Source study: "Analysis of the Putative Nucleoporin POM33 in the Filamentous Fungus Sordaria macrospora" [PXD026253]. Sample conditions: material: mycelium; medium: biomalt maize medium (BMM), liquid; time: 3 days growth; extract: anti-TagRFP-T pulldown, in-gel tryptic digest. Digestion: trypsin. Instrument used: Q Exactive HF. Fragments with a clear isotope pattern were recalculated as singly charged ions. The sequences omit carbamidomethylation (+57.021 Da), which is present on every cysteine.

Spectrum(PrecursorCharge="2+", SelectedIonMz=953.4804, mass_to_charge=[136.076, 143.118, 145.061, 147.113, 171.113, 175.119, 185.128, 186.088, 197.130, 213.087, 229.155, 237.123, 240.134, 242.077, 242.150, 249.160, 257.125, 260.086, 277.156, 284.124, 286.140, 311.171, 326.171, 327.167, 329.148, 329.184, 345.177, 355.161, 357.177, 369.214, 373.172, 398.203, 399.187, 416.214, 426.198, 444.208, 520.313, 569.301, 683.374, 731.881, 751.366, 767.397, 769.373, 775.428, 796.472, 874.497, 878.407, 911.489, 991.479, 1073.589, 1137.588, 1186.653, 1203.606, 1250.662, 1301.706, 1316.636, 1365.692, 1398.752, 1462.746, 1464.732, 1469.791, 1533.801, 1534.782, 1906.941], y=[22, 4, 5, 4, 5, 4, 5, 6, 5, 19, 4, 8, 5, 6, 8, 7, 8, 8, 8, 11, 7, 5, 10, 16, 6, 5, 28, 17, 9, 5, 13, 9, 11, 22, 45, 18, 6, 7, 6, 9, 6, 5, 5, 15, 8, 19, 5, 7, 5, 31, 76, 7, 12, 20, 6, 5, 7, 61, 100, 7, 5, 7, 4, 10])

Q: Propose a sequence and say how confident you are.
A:
  SN[Deamidated]GLAPDLPEDLYM[Oxidation]LIK: 0.98

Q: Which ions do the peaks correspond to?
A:
  1462.746 y12
  1137.588 y9
  1398.752 y12-CH4SO
  426.198 b5-H2O
  1073.589 y9-CH4SO
  345.177 a4
  416.214 a5
  136.076 imm Y
  1250.662 y10
  213.087 int PD
  444.208 b5
  355.161 b4-H2O
  373.172 b4
  284.124 int APD
  326.171 int PDL
  731.881 y12^2
  357.177 int N[Deamidated]GLA
  277.156 int LY
  260.086 b3
  242.150 int GLA
  796.472 y6
  569.301 y9^2
  1533.801 y13
  286.140 int N[Deamidated]GL
  911.489 y7
  1365.692 y11
  249.160 int LY-CO
  520.313 y4
  242.077 b3-H2O
  683.374 y5
  1301.706 y11-CH4SO
  751.366 b8-H2O
  185.128 int LA
  769.373 b8
  767.397 y13^2
  1469.791 y13-CH4SO
  171.113 int GL
  147.113 y1
  143.118 int GL-CO

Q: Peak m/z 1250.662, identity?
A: m/z 1250.662 is assigned as y10, that is, the last 10 residues (LPEDLYMLIK), charge 1+.

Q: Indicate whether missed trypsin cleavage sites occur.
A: Count: 0.

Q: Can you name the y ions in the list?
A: y1, y4, y5, y6, y7, y9, y10, y11, y12 and y13.